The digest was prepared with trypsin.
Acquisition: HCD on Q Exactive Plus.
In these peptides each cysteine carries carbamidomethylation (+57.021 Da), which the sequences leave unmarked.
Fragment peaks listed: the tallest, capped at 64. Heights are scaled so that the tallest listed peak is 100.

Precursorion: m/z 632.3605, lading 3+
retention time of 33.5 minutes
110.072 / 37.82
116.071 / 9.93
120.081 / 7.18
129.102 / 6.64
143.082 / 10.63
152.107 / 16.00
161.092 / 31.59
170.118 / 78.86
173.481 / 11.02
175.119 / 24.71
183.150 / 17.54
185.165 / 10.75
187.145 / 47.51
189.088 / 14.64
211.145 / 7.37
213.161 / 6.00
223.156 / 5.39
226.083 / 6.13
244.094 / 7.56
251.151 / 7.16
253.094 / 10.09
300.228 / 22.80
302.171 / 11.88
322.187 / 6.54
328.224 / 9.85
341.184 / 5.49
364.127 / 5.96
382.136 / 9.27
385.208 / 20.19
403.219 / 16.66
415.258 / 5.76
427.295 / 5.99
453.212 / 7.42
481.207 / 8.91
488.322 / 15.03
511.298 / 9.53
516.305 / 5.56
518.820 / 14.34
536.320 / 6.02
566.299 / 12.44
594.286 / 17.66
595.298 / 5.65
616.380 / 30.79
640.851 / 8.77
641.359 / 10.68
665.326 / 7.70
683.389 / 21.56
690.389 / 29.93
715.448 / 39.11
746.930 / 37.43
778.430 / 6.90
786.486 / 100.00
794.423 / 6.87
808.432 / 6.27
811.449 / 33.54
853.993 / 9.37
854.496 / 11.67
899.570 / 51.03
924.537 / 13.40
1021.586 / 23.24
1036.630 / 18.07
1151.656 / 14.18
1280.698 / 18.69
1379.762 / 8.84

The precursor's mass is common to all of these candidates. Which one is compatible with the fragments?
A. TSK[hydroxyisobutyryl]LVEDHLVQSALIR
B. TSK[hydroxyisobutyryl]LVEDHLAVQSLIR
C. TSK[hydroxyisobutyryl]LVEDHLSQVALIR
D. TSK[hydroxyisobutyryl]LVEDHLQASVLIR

B, i.e. TSK[hydroxyisobutyryl]LVEDHLAVQSLIR.

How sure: good
Annotation: 110.072 imm H, 161.092 a2, 175.119 y1, 185.165 int LV-28, 189.088 b2, 213.161 int LV, 223.156 int HL-28, 251.151 int HL, 253.094 int DH, 300.228 int K[hydroxyisobutyryl]L-28, 302.171 int SK[hydroxyisobutyryl], 322.187 int HLA, 328.224 int K[hydroxyisobutyryl]L, 364.127 int EDH-18, 382.136 int EDH, 385.208 b3-18, 403.219 b3, 415.258 int SK[hydroxyisobutyryl]L, 427.295 int K[hydroxyisobutyryl]LV, 481.207 int VEDH, 488.322 y4, 516.305 b4, 518.820 y9^2, 616.380 y5, 640.851 y11^2, 690.389 y12^2, 715.448 y6, 746.930 y13^2, 786.486 y7, 853.993 y14^2, 854.496 y14^2 isotope, 899.570 y8, 1036.630 y9, 1151.656 y10, 1280.698 y11, 1379.762 y12